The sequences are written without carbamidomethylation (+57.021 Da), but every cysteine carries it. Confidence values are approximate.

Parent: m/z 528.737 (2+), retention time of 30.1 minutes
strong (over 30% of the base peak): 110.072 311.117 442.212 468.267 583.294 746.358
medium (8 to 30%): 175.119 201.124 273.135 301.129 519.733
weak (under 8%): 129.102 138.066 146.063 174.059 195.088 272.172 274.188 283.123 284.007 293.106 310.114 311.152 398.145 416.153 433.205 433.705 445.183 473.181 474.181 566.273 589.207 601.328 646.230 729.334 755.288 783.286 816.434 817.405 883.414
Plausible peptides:
1. (ac)-MHYDGHVR [secure]
Modifications: acetylation on the N-terminus; Molecular formula: C45H65N15O13S; Theoretical neutral mass: 1055.4607 Da; Protein match: Pleckstrin homology domain-containing family G member 5 (PLEKHG5, O94827); Residues: 1-8; Organism: Homo sapiens; Neutral mass: 1055.459 Da; Residues whose order the peaks leave open: none
Peak labels:
immonium H 110.072
a1 146.063
b1 174.059
y1 175.119
internal GH 195.088
internal HY-CO 273.135
y2 274.188
a2 283.123
b2-H2O 293.106
internal HY 301.129
internal DGH 310.114
b2 311.117
internal HYD 416.153
y7-H2O++ 433.205
y7++ 442.212
y4 468.267
internal HYDG 473.181
b3 474.181
prec-H2O++ 519.733
y5-NH3 566.273
y5 583.294
b4 589.207
b5 646.230
y6-NH3 729.334
y6 746.358
a6 755.288
b6 783.286
y7 883.414

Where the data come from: The sample under study is from Homo sapiens. Proteolytic enzyme: trypsin. Ion dissociation was performed by HCD.